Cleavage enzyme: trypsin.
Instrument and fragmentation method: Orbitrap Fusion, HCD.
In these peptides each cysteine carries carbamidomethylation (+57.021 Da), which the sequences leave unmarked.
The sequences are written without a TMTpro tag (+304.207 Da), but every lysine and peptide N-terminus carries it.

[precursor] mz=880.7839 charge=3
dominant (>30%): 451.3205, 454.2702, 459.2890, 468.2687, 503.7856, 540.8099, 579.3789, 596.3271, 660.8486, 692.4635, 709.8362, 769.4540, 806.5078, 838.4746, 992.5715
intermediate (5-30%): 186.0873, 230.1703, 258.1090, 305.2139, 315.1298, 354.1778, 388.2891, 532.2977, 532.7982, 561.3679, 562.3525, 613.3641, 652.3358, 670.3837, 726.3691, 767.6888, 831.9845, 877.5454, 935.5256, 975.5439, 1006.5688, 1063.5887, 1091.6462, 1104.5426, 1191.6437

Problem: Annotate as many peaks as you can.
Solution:
* 451.3205 = y1 +K
* 579.3789 = y2 +Q
* 692.4635 = y3 +L
* 806.5078 = y4 +N
* 877.5454 = y5 +A
* 992.5715 = y6 +D
* 1091.6462 = y7 +V
* 459.2890 = b2 +PG
* 613.3641 = b4 +PG
* 670.3837 = b5 +G
* 769.4540 = b6 +V
* 1104.5426 = b9 +S[+79.9663]PA
* 561.3679 = y2-H2O
* 562.3525 = y2-NH3
* 975.5439 = y6-NH3
* 838.4746 = b7-H3PO4
* 935.5256 = b8-H3PO4
* 1006.5688 = b9-H3PO4
* 1063.5887 = b10-H3PO4
* 1191.6437 = b11-H3PO4
* 186.0873 = internal GQ
* 258.1090 = internal QE
* 315.1298 = internal GQE
* 354.1778 = internal PAGQ
* 305.2139 = tag ion

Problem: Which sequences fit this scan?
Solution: PGPGGVS[+79.9663]PAGQEMVDANLQK [0.99]

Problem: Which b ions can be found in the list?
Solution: b2, b4, b5, b6 and b9.

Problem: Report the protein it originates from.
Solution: Metaxin (Mtx3, D3YTP3), residues 243 to 262.

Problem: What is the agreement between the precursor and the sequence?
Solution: The computed m/z is 880.7831; the error is therefore +0.9 ppm.

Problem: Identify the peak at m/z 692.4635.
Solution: Peak at m/z 692.4635, assigned y3: the last 3 residues (LQK), charge 1+.